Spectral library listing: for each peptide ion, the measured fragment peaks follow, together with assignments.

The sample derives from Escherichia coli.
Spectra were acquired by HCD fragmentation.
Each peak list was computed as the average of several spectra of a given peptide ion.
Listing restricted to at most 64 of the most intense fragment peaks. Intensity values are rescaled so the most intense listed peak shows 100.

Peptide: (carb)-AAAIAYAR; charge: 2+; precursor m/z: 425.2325
peak 101.071 I=9,
peak 102.055 I=13,
peak 110.072 I=18,
peak 112.087 I=5 imm R-NH3,
peak 115.050 I=55 b1,
peak 115.087 I=16 int. AA-CO,
peak 116.071 I=4,
peak 120.081 I=54,
peak 129.066 I=6,
peak 129.102 I=26,
peak 130.086 I=11,
peak 136.076 I=17 imm Y,
peak 141.102 I=6,
peak 143.082 I=18 int. AA,
peak 143.118 I=19,
peak 147.113 I=14,
peak 157.133 I=29 int. AI-CO,
peak 158.092 I=19 a2,
peak 169.097 I=5,
peak 169.133 I=5,
peak 171.113 I=5,
peak 173.128 I=3,
peak 175.119 I=46 y1,
peak 183.113 I=5,
peak 185.128 I=15 int. AI,
peak 186.087 I=91 b2,
peak 186.123 I=4,
peak 187.107 I=3,
peak 191.118 I=12,
peak 197.128 I=15,
peak 199.180 I=5,
peak 201.087 I=11,
peak 201.123 I=5,
peak 204.134 I=4,
peak 207.112 I=6 int. AY-CO,
peak 214.118 I=13,
peak 229.129 I=17 a3,
peak 233.164 I=4,
peak 235.107 I=6 int. AY,
peak 242.150 I=6,
peak 246.155 I=7 y2,
peak 248.617 I=3,
peak 256.165 I=6 int. AAI,
peak 257.124 I=44 b3,
peak 291.166 I=5,
peak 327.203 I=4 int. AAIA,
peak 333.188 I=4,
peak 373.184 I=4,
peak 382.197 I=7,
peak 392.194 I=8 y3-NH3,
peak 409.220 I=25 y3,
peak 415.710 I=3,
peak 463.231 I=5 y4-NH3,
peak 480.256 I=100 y4,
peak 495.255 I=6,
peak 538.264 I=8,
peak 590.326 I=6,
peak 593.341 I=63 y5,
peak 664.376 I=45 y6,
peak 667.309 I=10,
peak 678.390 I=13,
peak 735.415 I=26 y7,
peak 736.408 I=7 y7 isotope,
peak 738.335 I=11
How sure: near certain

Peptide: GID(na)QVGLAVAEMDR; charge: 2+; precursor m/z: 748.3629
peak 101.071 I=5 imm Q,
peak 104.053 I=4 imm M,
peak 110.072 I=7,
peak 112.087 I=9 imm R-NH3,
peak 116.071 I=6,
peak 120.081 I=7,
peak 129.103 I=6,
peak 133.061 I=14,
peak 143.118 I=29 a2,
peak 147.113 I=6,
peak 158.093 I=8 y1-NH3,
peak 175.119 I=100 y1,
peak 200.140 I=3,
peak 216.099 I=6,
peak 227.067 I=5,
peak 244.093 I=46,
peak 255.109 I=3,
peak 273.120 I=11 y2-NH3,
peak 286.139 I=6,
peak 290.147 I=5 y2,
peak 303.166 I=7,
peak 308.122 I=7 b3,
peak 357.178 I=7,
peak 414.201 I=4,
peak 421.187 I=14 y3,
peak 436.179 I=4 b4,
peak 507.252 I=4,
peak 532.219 I=3 y4-H2O,
peak 588.276 I=4,
peak 596.790 I=5,
peak 597.285 I=10,
peak 605.798 I=53,
peak 626.220 I=4,
peak 654.795 I=4 y12-NH3^2,
peak 663.312 I=8 y12^2,
peak 677.362 I=4,
peak 730.846 I=7,
peak 739.360 I=6 precursor-H2O^2,
peak 739.856 I=8 precursor-NH3^2,
peak 776.386 I=5 b8,
peak 796.333 I=6,
peak 809.343 I=5,
peak 847.463 I=6,
peak 908.410 I=4,
peak 918.510 I=6,
peak 923.430 I=11,
peak 964.487 I=5,
peak 966.437 I=15,
peak 967.454 I=4,
peak 1022.512 I=6,
peak 1024.501 I=4,
peak 1036.479 I=10,
peak 1047.548 I=13 a11,
peak 1060.544 I=3 y10,
peak 1065.507 I=6,
peak 1075.536 I=13 b11,
peak 1151.514 I=4,
peak 1178.582 I=5,
peak 1223.599 I=4,
peak 1224.602 I=4,
peak 1249.622 I=17,
peak 1308.587 I=6 y12-NH3,
peak 1321.611 I=30 b13,
peak 1339.627 I=11
How sure: near certain

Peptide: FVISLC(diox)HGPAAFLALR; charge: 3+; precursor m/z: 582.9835
peak 104.053 I=7,
peak 110.072 I=12 imm H,
peak 120.081 I=100 imm F,
peak 129.102 I=9,
peak 143.118 I=12,
peak 147.113 I=5,
peak 157.133 I=7,
peak 171.113 I=2,
peak 173.128 I=5,
peak 175.119 I=15 y1,
peak 183.149 I=2,
peak 185.165 I=4,
peak 195.087 I=4 int. HG,
peak 207.088 I=2,
peak 219.149 I=78 a2,
peak 233.164 I=4 int. FL-CO,
peak 247.144 I=28 b2,
peak 261.160 I=2 int. FL,
peak 264.108 I=3,
peak 271.176 I=3 y2-NH3,
peak 288.203 I=5 y2,
peak 303.213 I=4,
peak 320.172 I=3,
peak 330.087 I=5 int. C(diox)HG,
peak 359.240 I=8 y3,
peak 383.229 I=3,
peak 387.106 I=2,
peak 407.204 I=4,
peak 472.326 I=6 y4,
peak 480.244 I=2,
peak 492.294 I=3,
peak 520.288 I=4,
peak 526.804 I=17 y10^2,
peak 529.308 I=6,
peak 552.803 I=8,
peak 559.227 I=2,
peak 561.313 I=3,
peak 587.221 I=4,
peak 602.348 I=3,
peak 615.291 I=3,
peak 617.858 I=3,
peak 619.392 I=9 y5,
peak 622.813 I=12,
peak 661.370 I=4,
peak 679.356 I=4,
peak 690.429 I=8 y6,
peak 700.311 I=4,
peak 709.408 I=2,
peak 717.915 I=5,
peak 721.853 I=4,
peak 722.870 I=26,
peak 761.466 I=3 y7,
peak 770.408 I=3,
peak 779.413 I=37,
peak 828.943 I=3,
peak 858.519 I=34 y8,
peak 900.946 I=3,
peak 915.541 I=43 y9,
peak 939.432 I=3,
peak 1052.602 I=7 y10,
peak 1100.487 I=4,
peak 1121.613 I=2,
peak 1244.625 I=5,
peak 1245.609 I=3
How sure: near certain

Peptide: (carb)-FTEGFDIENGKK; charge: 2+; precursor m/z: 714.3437
peak 101.072 I=11,
peak 102.055 I=8 imm E,
peak 104.053 I=10,
peak 110.072 I=13,
peak 120.081 I=100 imm F,
peak 129.066 I=13,
peak 129.102 I=36 y1-H2O,
peak 130.086 I=14 y1-NH3,
peak 136.076 I=26,
peak 140.071 I=6,
peak 141.066 I=7,
peak 143.118 I=6,
peak 147.113 I=23 y1,
peak 152.034 I=9,
peak 157.097 I=6,
peak 163.087 I=54 a1,
peak 169.061 I=25,
peak 175.119 I=11,
peak 176.107 I=9,
peak 185.092 I=13,
peak 185.165 I=7,
peak 186.088 I=39,
peak 186.123 I=7 int. GK,
peak 191.081 I=40 b1,
peak 200.103 I=24,
peak 201.123 I=8,
peak 203.103 I=15 int. TE-CO,
peak 213.087 I=11 int. TE-H2O,
peak 215.139 I=7,
peak 221.128 I=20,
peak 226.082 I=11 int. EN-H2O,
peak 227.175 I=8,
peak 231.097 I=12 int. TE,
peak 231.115 I=19,
peak 234.145 I=8,
peak 244.093 I=9 int. EN,
peak 249.123 I=17,
peak 263.103 I=6 int. FD,
peak 263.139 I=8,
peak 274.119 I=28 b2-H2O,
peak 288.117 I=11 int. TEG,
peak 292.129 I=20 b2,
peak 299.172 I=8,
peak 332.229 I=8 y3,
peak 360.156 I=10,
peak 403.160 I=13 b3-H2O,
peak 431.155 I=6,
peak 446.272 I=19 y4,
peak 478.191 I=7 b4,
peak 504.261 I=9 y9^2,
peak 559.777 I=13 y10-H2O^2,
peak 568.781 I=7 y10^2,
peak 575.315 I=18 y5,
peak 619.308 I=13 y11^2,
peak 683.836 I=9,
peak 688.397 I=26 y6,
peak 692.840 I=8,
peak 803.425 I=36 y7,
peak 950.494 I=20 y8,
peak 990.486 I=6 y9-NH3,
peak 1007.514 I=70 y9,
peak 1118.549 I=9 y10-H2O,
peak 1136.558 I=28 y10,
peak 1237.604 I=18 y11
How sure: near certain